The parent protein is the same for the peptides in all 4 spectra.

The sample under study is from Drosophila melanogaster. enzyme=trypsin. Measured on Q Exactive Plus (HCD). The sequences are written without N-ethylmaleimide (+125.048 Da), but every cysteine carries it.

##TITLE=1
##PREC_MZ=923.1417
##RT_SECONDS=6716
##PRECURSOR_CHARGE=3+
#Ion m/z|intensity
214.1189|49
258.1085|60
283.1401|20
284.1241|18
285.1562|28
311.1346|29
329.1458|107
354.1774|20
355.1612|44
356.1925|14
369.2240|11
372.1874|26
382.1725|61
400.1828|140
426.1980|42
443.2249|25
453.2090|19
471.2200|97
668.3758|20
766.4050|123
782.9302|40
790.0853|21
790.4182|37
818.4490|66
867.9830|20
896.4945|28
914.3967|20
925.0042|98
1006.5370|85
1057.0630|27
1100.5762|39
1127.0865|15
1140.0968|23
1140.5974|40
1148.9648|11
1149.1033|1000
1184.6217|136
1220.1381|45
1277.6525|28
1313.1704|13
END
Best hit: AAADAAPSTYGGVAGTAGPVTNTAVARPPR 0.99
Labelled peaks:
y24++: 1149.1033
b5: 400.1828
y25++: 1184.6217
b4: 329.1458
y20++: 925.0042
b6: 471.2200
y21++: 1006.5370
y17++: 818.4490
b5-H2O: 382.1725
internal AAD: 258.1085
b3: 214.1189
y26++: 1220.1381
internal DAAP: 355.1612
y16++: 782.9302
y24-NH3++: 1140.5974
y23++: 1100.5762
b4-H2O: 311.1346
y19++: 896.4945
internal GGVA: 285.1562
y27++: 1277.6525
y22++: 1057.0630
a5: 372.1874
a6: 443.2249
y24-H2O++: 1140.0968
y13++: 668.3758
y18++: 867.9830
b6-H2O: 453.2090
y28++: 1313.1704
y3: 369.2240

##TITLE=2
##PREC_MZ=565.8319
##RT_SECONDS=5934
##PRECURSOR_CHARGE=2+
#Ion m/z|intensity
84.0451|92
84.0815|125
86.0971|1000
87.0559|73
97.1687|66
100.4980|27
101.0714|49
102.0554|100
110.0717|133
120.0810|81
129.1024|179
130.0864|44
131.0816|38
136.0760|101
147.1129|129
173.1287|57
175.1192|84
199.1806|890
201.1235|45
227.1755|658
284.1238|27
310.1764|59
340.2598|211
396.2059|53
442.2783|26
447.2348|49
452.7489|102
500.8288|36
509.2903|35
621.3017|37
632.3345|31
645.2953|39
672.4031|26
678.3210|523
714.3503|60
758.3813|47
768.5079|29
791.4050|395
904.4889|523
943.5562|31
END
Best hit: LILLGSSHYK 0.99
Labelled peaks:
imm L/I: 86.0971
a2: 199.1806
b2: 227.1755
y6: 678.3210
y8: 904.4889
y7: 791.4050
b3: 340.2598
y1-H2O: 129.1024
imm H: 110.0717
y1: 147.1129
imm K-NH3: 84.0815
y8++: 452.7489
imm Y: 136.0760
y2: 310.1764
y7++: 396.2059
y3: 447.2348
y1-NH3: 130.0864
y5: 621.3017
y9++: 509.2903

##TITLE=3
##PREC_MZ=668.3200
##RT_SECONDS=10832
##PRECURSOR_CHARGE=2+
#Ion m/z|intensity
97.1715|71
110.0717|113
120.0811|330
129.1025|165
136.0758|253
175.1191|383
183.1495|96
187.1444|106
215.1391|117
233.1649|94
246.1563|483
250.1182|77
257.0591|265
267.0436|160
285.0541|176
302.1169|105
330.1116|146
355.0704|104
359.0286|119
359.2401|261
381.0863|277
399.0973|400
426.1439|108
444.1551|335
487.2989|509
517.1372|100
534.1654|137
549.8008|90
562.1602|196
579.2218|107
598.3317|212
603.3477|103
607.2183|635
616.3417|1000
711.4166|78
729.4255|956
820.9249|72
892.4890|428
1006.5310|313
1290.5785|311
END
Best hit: CTNYLEQIAR 0.99
Labelled peaks:
y5: 616.3417
y6: 729.4255
b4: 607.2183
y4: 487.2989
y2: 246.1563
y7: 892.4890
y1: 175.1191
b3: 444.1551
y8: 1006.5310
y3: 359.2401
imm Y: 136.0758
y5-H2O: 598.3317
b2: 330.1116
b3-H2O: 426.1439
a4: 579.2218
a2: 302.1169
y6-H2O: 711.4166

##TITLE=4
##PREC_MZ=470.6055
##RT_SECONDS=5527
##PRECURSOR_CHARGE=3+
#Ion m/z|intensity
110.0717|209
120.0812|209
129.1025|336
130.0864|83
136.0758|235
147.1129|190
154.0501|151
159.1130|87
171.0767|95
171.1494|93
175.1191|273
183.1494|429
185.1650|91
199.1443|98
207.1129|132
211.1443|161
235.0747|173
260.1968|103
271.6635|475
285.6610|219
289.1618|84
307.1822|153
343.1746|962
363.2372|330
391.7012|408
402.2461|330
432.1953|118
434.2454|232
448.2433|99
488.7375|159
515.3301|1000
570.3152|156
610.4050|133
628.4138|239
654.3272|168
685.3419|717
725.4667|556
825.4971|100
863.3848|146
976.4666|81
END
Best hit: LRYHDPILINR 0.99
Labelled peaks:
y4: 515.3301
b5++: 343.1746
b5: 685.3419
y6: 725.4667
internal PI-CO: 183.1494
b6++: 391.7012
y3: 402.2461
y6++: 363.2372
y1: 175.1191
y5: 628.4138
imm Y: 136.0758
b4++: 285.6610
imm H: 110.0717
internal PI: 211.1443
b4: 570.3152
b7++: 448.2433
y2: 289.1618

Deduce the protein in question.
Secretory 16, isoform I (Sec16, X2JEM2).